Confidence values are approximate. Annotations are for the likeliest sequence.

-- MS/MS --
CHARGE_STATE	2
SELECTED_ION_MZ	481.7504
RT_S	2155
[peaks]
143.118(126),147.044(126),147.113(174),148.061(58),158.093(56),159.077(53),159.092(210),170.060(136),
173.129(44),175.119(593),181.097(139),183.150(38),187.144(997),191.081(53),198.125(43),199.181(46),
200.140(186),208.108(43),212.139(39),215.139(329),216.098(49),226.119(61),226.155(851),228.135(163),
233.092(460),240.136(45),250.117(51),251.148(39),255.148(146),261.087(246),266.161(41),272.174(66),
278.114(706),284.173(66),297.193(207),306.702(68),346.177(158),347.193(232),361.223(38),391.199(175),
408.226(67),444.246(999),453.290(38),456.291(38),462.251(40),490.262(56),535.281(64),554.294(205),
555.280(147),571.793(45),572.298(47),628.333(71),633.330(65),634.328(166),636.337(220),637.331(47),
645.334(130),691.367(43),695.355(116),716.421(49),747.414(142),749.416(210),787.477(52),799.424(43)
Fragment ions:
ion	m/z
y1+ +E	148.061
y3+ +KA	347.193
y4+ +P	444.246
y7+ +NLQ	799.424
b2+ +YN	278.114
b3+ +L	391.199
b7++	408.226
y5-H2O+	554.294
y5-NH3+	555.280
b2-NH3+	261.087
a2+	250.117
int(PKA)	297.193
Candidate: YNLQPKAE, 0.99
Mods: none
Elemental formula: C43H67N11O14
Mass error: -0.7 ppm
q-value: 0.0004

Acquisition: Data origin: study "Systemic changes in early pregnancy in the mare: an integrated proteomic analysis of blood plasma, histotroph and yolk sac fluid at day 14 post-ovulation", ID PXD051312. Organism of origin: Equus caballus. The proteins were cleaved with trypsin. Fragmentation was done with HCD.